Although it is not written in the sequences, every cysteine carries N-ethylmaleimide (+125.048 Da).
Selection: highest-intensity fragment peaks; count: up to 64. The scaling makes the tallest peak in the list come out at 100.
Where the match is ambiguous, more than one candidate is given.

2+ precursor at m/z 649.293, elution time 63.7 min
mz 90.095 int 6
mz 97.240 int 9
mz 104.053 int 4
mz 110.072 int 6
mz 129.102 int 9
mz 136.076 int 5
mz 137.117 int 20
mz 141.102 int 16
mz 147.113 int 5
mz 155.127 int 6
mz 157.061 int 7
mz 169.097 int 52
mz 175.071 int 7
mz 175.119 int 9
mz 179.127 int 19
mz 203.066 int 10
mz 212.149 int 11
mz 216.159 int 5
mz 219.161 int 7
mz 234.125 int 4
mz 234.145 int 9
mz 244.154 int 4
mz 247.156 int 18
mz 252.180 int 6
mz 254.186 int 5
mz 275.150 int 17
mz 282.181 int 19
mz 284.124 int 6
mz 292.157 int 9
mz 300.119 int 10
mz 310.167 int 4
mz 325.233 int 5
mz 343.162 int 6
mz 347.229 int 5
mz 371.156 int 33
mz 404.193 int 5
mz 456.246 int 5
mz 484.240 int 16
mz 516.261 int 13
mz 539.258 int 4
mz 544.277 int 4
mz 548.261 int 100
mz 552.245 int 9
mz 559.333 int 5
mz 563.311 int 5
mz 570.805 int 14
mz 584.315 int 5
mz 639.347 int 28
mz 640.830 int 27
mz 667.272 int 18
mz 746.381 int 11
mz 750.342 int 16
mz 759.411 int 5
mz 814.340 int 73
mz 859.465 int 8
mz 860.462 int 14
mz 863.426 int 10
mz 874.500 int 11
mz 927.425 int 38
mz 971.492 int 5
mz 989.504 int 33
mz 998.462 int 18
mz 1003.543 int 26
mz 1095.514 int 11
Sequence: SDPAIFDM(+15.99)TER - almost certain, 99%
Backbone bonds with an ion: 7 of 10
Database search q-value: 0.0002
Protein match: procollagen-proline 4-dioxygenase (PH4alphaEFB, Q9VA69)
Taxon: Drosophila melanogaster
Neutral mass: 1296.571 Da
Fragment assignments: {"104.053": "M immonium", "175.071": "a2", "175.119": "y1", "203.066": "b2", "282.181": "int(PAI)", "284.124": "int(DPA)", "300.119": "b3", "343.162": "a4", "371.156": "b4", "456.246": "a5", "484.240": "b5", "516.261": "y9-CH4SO^2", "539.258": "y9-H2O^2", "544.277": "int(PAIFD)", "548.261": "y9^2", "552.245": "y4", "667.272": "y5", "750.342": "y6-CH4SO", "814.340": "y6", "863.426": "y7-CH4SO", "927.425": "y7", "998.462": "y8", "1095.514": "y9"}

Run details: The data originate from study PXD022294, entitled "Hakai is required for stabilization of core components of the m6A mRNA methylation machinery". This one is from Drosophila melanogaster. Experimental condition: strain: S2R+; material: cells; silac mix: Hakai knockdown (heavy) vs lacZ control knockdown (light), forward. Proteins were cut into peptides with trypsin. These are HCD spectra acquired on Q Exactive Plus.